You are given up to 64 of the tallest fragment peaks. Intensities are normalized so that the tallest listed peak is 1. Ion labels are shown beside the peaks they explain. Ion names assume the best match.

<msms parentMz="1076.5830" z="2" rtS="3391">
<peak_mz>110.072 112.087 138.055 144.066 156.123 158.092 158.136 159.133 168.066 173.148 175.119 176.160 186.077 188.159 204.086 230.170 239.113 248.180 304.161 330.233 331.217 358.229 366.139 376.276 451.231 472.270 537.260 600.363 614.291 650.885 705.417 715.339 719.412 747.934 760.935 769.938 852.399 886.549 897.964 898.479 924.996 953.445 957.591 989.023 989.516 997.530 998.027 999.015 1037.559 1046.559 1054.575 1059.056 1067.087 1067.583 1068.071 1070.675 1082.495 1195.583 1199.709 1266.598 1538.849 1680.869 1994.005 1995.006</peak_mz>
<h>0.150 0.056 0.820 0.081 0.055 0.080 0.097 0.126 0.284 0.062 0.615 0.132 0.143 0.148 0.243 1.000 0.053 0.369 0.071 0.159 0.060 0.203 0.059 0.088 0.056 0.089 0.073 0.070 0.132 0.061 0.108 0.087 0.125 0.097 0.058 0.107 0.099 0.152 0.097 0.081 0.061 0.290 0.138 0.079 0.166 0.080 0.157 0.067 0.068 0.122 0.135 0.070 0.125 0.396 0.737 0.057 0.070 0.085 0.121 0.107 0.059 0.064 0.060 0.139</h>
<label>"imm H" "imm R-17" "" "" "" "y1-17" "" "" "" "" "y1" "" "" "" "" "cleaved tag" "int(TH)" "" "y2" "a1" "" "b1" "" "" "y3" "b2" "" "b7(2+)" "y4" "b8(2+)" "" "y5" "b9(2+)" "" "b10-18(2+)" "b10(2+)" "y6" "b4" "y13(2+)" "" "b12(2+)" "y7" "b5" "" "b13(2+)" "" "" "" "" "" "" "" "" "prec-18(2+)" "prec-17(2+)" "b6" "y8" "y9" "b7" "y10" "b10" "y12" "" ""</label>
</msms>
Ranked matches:
- [+229.1629]-QNGK[+229.1629]ALETHTYFER | 0.99
PTMs: a TMT 6/10/11-plex tag on the N-terminus and a TMT 6/10/11-plex tag on K4 | Intensity explained: 58% | Bonds covered: 12 of 13 | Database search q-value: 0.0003 | Neutral mass: 2151.151 Da | Stretches of unproven order: G3-K4

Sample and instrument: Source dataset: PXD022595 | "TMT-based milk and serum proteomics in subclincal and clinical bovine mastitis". Biological source: Bos taurus. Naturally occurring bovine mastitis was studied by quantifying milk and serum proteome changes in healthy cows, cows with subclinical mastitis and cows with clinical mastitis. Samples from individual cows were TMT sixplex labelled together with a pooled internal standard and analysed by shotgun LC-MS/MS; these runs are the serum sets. The sample: material: serum. The enzyme used for digestion was trypsin. Tandem mass spectra were obtained on Q Exactive.